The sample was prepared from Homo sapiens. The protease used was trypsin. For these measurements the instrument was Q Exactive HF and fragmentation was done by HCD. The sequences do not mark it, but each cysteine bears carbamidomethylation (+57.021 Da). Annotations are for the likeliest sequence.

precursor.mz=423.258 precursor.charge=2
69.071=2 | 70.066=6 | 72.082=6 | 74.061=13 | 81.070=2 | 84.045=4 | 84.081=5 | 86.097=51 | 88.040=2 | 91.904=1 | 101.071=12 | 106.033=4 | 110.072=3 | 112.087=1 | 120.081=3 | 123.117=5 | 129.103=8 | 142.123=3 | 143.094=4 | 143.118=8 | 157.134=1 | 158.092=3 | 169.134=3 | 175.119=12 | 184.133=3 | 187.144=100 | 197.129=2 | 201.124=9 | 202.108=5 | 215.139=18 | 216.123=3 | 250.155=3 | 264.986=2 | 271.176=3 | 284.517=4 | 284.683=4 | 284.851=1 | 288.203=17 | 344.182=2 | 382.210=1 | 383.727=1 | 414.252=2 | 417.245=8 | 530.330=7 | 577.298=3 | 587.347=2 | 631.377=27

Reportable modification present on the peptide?
The answer is no.

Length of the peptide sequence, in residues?
7 residues long.

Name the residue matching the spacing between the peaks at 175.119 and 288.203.
The two peaks differ by 113.084; this matches leucine or isoleucine (L/I), residue mass 113.084.

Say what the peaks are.
* 175.119 = y1 +R
* 288.203 = y2 +L
* 417.245 = y3 +E
* 530.330 = y4 +I
* 631.377 = y5 +T
* 215.139 = b2 +TL
* 158.092 = y1-NH3
* 271.176 = y2-NH3
* 197.129 = b2-H2O
* 74.061 = a1
* 187.144 = a2
* 414.252 = precursor-H2O²⁺
* 344.182 = internal-TIE
* 84.045 = immonium E-H2O
* 86.097 = immonium L/I
* 112.087 = immonium R-NH3

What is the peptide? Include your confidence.
1. TLTIELR 99%

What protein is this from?
Trimethyllysine dioxygenase, mitochondrial (TMLHE, Q9NVH6), residues 358 to 364.